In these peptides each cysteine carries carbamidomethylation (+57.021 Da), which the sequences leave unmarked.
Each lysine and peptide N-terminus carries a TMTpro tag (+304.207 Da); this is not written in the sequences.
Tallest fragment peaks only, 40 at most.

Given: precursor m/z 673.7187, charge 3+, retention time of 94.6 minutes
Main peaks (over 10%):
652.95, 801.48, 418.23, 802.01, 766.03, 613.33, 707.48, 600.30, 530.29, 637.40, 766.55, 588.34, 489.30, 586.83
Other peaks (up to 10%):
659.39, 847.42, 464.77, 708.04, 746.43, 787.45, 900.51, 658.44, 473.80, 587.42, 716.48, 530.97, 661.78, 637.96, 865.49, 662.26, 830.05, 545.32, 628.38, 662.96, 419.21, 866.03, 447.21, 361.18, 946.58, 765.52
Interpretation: ILDQTALLTSAVAGADR
Estimated confidence: 99%
PTMs: only the fixed ones
Monoisotopic mass: 2018.1333 Da
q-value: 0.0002
Protein match: Mycothiol-dependent maleylpyruvate isomerase metal-binding domain-containing protein (KY5_7816, A0A291QMW9)
Protein positions: 64-80
Observed mass: 2018.134 Da
Fragment ions:
y3 361.18
y4 418.23
y4 13C 419.21
y5 489.30
b8++ 586.83
y6 588.34
b9++ 637.40
y7 659.39
b11-H2O++ 707.48
b11++ 716.48
y8 746.43
b12++ 766.03
y16++ or b13++ 801.48
b14++ 830.05
y9 847.42
b15++ 865.49
b6 946.58

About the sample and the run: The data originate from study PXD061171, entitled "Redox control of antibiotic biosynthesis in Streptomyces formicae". The sample analysed here came from Streptomyces formicae. Experimental condition: material: whole-cell biomass; medium: SFM agar; time: 5 days growth. The protein sample was treated with trypsin for digestion. Which instrument and fragmentation? Orbitrap Eclipse and CID. Low-resolution MS/MS; allow 0.5 m/z on fragment masses.